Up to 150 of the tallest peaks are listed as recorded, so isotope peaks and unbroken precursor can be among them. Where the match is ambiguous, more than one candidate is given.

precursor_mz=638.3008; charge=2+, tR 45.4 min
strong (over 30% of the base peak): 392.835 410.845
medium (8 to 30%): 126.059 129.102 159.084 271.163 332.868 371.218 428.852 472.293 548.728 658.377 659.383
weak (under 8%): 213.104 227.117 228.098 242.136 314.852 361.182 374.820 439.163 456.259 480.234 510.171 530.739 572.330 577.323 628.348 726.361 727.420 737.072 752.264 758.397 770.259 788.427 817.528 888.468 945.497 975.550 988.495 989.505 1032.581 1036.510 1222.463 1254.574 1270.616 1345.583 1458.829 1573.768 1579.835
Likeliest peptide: ASESQDWPSLR (90%)
PTMs: none
Calculated mass: 1274.5891 Da
Explained intensity: 6%
Bonds covered: 3 of 10
Protein match: Uncharacterized protein (Cgl2720, Q8NM60)
Location: 386-396
Protein's organism: Corynebacterium glutamicum
Observed mass: 1274.587 Da
Fragment annotation: y4+ = 472.293, y5+ = 658.377, y8+ = 988.495, y8+ M+1 = 989.505

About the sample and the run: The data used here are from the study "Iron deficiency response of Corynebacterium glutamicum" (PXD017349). Sample organism: Corynebacterium glutamicum ATCC 13032. Sample conditions: strain: ATCC 13032; genotype: wild type; material: cells; medium: glucose minimal medium; time: late exponential phase; treatment: regular iron; dose: 36 µM iron. Enzyme: trypsin. The mass spectrometer was TripleTOF 6600.